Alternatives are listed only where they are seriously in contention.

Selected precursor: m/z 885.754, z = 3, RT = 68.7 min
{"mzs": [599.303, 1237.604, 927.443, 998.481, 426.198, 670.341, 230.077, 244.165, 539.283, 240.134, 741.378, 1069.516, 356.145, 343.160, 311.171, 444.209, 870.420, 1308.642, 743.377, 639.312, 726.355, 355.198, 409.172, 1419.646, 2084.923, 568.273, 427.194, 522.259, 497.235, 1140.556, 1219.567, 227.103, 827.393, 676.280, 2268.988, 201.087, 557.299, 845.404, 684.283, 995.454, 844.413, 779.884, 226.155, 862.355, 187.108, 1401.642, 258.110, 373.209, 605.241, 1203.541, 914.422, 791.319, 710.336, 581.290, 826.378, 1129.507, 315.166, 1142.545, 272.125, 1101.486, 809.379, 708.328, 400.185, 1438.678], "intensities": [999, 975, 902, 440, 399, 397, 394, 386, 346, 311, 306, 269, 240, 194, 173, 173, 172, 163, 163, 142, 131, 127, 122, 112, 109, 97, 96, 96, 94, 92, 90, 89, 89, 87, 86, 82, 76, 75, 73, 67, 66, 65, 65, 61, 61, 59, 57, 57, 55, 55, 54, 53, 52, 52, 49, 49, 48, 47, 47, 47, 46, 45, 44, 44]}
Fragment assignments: {"244.165": "y2", "373.209": "y3", "187.108": "y3 2+", "599.303": "y5", "670.341": "y6", "741.378": "y7", "870.420": "y8", "927.443": "y9", "998.481": "y10", "1069.516": "y11", "1140.556": "y12", "1237.604": "y13", "1308.642": "y14", "230.077": "b2", "343.160": "b3", "444.209": "b4", "557.299": "b5", "743.377": "b6", "844.413": "b7", "226.155": "y2-H2O", "355.198": "y3-H2O", "581.290": "y5-H2O", "710.336": "y15-H2O 2+", "426.198": "b4-H2O", "539.283": "b5-H2O", "827.393": "b7-NH3", "914.422": "b8-NH3", "1129.507": "b10-H2O", "315.166": "a3", "201.087": "internal-EA", "227.103": "internal-PE", "240.134": "internal-APA", "258.110": "internal-AGE", "272.125": "internal-AEA", "311.171": "internal-APAA", "356.145": "internal-PEE", "497.235": "internal-PAAAGE"}
Ranked matches: {"DNLTLWTSSEAEAPAAAGEAAPEEPK": 0.99}
Mods: none | Calculated monoisotopic mass: 2654.2348 Da | Matched intensity: 81% | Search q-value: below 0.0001 | Protein: 14-3-3 domain-containing protein (SMACR_00625, A0A8S8ZRF9) | Location: 225-250 | Order not shown by the fragments: D1-N2, S8-E12, P22-E23, P25-K26

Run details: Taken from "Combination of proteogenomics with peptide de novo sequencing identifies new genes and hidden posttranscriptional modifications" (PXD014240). Sampled organism(s): Sordaria macrospora. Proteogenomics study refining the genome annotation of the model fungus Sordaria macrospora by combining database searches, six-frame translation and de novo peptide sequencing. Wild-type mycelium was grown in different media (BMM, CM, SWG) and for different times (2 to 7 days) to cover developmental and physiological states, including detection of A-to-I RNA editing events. The proteins had been digested by trypsin.